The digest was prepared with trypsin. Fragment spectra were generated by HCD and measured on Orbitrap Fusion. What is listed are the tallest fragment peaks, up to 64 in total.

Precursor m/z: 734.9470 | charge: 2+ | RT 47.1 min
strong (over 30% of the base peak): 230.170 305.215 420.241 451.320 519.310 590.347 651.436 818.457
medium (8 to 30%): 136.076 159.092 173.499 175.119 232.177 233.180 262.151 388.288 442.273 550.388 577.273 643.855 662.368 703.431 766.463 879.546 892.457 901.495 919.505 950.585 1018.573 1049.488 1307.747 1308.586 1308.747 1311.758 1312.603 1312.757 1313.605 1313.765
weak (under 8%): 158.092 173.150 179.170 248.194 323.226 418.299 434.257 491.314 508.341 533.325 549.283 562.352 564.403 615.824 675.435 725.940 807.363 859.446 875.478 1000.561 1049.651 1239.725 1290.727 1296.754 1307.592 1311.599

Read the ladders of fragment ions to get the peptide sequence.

The precursor at m/z 734.9470 with charge 2+ has a neutral mass of 1467.879 Da.

From the C-terminus, the y series, with water plus one proton (19.018) as its origin:
y1 451.320: +432.302 = K(+304.21)
y2 550.388: +99.068 = V
y3 651.436: +101.048 = T
y4 766.463: +115.027 = D
y5 879.546: +113.083 = L/I
y6 950.585: +71.039 = A
y7 1049.651: +99.066 = V
The gap from the last y ion to the whole peptide (MH+) is 419.24, which corresponds to D with the terminal +304.21

b series, read from the N-terminus, beginning at a proton (1.007):
b1 420.241: +419.234 = D with the terminal +304.21
b2 519.310: +99.069 = V
b3 590.347: +71.037 = A
b4 703.431: +113.084 = L/I
b5 818.457: +115.026 = D
b6 919.505: +101.048 = T
b7 1018.573: +99.068 = V
Step from the last b ion to MH+ less water: 432.30 = K(+304.21)

Calculated mass 1467.879 Da; matched peptide [TMTpro]-DVAIDTVK[TMTpro]. The mass differences alone cannot distinguish L from I.

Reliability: 99%
Ions assigned:
mz,ion
305.22,intact tag
420.24,b_1
451.32,y_1
491.31,a_2
519.31,b_2
550.39,y_2
562.35,a_3
590.35,b_3
651.44,y_3
675.44,a_4
703.43,b_4
725.94,precursor-H2O²⁺
766.46,y_4
818.46,b_5
879.55,y_5
901.50,b_6-H2O
919.51,b_6
950.59,y_6
1000.56,b_7-H2O
1018.57,b_7
1049.65,y_7